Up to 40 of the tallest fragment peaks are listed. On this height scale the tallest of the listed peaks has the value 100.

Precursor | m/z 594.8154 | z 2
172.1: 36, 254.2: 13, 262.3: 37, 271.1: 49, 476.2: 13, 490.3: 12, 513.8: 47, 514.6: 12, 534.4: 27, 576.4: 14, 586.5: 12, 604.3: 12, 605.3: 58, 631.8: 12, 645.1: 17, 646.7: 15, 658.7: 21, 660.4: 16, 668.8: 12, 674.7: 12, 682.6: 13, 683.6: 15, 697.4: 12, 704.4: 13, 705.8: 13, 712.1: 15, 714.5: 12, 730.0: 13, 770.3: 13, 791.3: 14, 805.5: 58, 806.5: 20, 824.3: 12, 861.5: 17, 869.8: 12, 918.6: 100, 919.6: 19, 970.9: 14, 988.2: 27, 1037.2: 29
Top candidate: NGVLTVIDDSR
Confidence: 0.99
Calculated mass: 1187.6146 Da
Precursor error: +1.4 ppm
Matched intensity: 47%
Observed mass: 1187.616 Da
Order not shown by the fragments: N1-G2, S10-R11
Peak annotations: b2 172.1 | b3-17 254.2 | y2 262.3 | b3 271.1 | y5 605.3 | b7 697.4 | y6 704.4 | y7 805.5 | y7+i 806.5 | y8 918.6 | y8+i 919.6

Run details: The sample originates from Buchnera aphidicola str. APS (Acyrthosiphon pisum). The sample: strain: APS (symbiont of Acyrthosiphon pisum); material: Buchnera cells isolated from pea aphids; host: Acyrthosiphon pisum line LSR1, 4th instar. Proteolysis: trypsin. MS/MS acquired on Orbitrap Fusion. Expect fragment mass errors of up to 0.5 m/z.